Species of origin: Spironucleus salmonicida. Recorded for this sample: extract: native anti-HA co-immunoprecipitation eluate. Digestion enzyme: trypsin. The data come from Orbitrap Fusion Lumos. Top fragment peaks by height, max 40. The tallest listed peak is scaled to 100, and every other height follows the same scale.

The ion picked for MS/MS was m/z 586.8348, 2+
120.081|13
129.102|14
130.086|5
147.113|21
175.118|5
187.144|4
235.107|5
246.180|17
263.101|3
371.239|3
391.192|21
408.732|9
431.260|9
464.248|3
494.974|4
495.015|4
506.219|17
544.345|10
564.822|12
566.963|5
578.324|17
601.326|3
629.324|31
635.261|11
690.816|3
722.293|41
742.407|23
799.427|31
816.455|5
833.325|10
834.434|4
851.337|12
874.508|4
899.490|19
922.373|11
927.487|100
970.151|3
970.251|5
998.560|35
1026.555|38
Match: TLREEIGQVK
Reliability: very strong
Could also be: none
Mods: none
Molecular formula: C50H89N15O17
Theoretical neutral mass: 1171.6561 Da
Intensity explained: 65%
Bonds covered: 6 of 9
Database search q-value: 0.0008
Protein: ornithine decarboxylase (SS50377_14207, V6LPI9)
Location: 273-282
Species: Spironucleus salmonicida
Observed mass: 1171.655 Da
Peak identities:
147.113: y1
246.180: y2
431.260: y4
544.345: y5
371.239: b3
629.324: b5
742.407: b6
799.427: b7
927.487: b8
464.248: b8++
1026.555: b9
129.102: y1-H2O
130.086: y1-NH3
187.144: a2
601.326: a5
899.490: a8
998.560: a9
578.324: prec-NH3++
Likely also present: FDLKTTQAESEDSER [z=3] - y1 175.118, b2 263.101, y3 391.192, y4 506.219, y5 635.261, y6 722.293, b7 834.434, y7 851.337, y8 922.373